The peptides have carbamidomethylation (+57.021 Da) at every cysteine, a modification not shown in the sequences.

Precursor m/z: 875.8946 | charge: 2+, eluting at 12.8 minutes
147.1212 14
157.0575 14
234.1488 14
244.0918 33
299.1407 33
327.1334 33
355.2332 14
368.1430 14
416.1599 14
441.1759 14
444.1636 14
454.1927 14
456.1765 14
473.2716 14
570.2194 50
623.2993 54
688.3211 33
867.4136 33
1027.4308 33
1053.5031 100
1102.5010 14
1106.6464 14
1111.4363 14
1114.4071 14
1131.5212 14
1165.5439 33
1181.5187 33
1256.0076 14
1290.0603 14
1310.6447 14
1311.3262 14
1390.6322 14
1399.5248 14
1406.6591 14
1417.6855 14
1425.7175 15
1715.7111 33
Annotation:
234.1488,y2 +SK
623.2993,y5 +PEY
1053.5031,y9
327.1334,b2 +YY
441.1759,b3 +N
570.2194,b4 +E
1027.4308,b8
1406.6591,y12-H2O
1111.4363,b9-NH3
299.1407,a2
244.0918,internal-NE
Peptide candidates:
1. YYNEQTEVTPEYSK (confidence 0.99)
PTMs: none | Precursor mass error: +0.7 ppm | Cleavages seen: 7 of 13

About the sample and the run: Proteins were cut into peptides with trypsin. Measured on TripleTOF 6600+.